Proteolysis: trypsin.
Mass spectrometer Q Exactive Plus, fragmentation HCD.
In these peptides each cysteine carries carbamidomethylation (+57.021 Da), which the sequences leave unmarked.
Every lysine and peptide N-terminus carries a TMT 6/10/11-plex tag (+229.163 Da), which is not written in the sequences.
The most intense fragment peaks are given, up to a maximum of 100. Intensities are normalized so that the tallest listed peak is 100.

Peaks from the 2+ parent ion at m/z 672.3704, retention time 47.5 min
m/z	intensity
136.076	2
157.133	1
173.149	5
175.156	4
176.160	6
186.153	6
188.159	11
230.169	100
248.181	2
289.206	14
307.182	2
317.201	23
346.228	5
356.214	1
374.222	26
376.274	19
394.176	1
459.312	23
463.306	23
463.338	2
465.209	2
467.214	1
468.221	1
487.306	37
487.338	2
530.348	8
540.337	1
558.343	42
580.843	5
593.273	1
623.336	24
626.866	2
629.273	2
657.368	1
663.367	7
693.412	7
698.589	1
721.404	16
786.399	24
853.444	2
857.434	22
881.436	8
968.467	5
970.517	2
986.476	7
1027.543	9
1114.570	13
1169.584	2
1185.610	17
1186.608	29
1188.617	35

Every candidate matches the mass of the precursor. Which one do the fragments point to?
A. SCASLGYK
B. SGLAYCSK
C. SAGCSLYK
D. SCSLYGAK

Option B. Matches (b and y ions) = 4 for A, 14 for B, 4 for C and 4 for D.

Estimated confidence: 0.99
Matched peaks: 230.169 -> intact tag, 558.343 -> b4, 487.306 -> b3, 374.222 -> b2, 786.399 -> y4, 623.336 -> y3, 459.312 -> a3, 463.306 -> y2, 317.201 -> b1, 857.434 -> y5, 376.274 -> y1, 721.404 -> b5, 289.206 -> a1, 1027.543 -> y7, 881.436 -> b6, 530.348 -> a4, 663.367 -> precursor-H2O^2, 693.412 -> a5, 346.228 -> a2, 968.467 -> b7, 853.444 -> a6, 136.076 -> imm. Y, 970.517 -> y6, 540.337 -> b4-H2O, 356.214 -> b2-H2O